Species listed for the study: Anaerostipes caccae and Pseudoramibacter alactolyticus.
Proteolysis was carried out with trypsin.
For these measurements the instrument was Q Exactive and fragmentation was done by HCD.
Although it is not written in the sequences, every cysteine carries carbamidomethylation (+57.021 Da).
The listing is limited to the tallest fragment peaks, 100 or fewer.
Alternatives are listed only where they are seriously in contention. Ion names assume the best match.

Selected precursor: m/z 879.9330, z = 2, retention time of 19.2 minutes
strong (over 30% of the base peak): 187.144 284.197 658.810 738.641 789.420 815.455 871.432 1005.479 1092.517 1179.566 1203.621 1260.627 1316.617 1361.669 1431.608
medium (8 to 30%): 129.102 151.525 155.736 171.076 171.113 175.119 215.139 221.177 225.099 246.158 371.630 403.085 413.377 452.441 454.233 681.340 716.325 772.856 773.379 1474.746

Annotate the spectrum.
{"175.119": "y1", "246.158": "y2", "1005.479": "y9", "1092.517": "y10", "1179.566": "y11", "1316.617": "y12", "658.810": "y12++", "1431.608": "y13", "716.325": "y13++", "772.856": "y14++", "215.139": "b2", "187.144": "a2", "871.432": "parent-NH3++", "225.099": "internal HS"}

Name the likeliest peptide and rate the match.
TIIDHSSGEITTEEAR - firm

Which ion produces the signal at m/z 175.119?
Ion: y1. m/z: 175.119. Corresponds to the last residue (R), charge 1+.

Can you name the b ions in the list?
b2.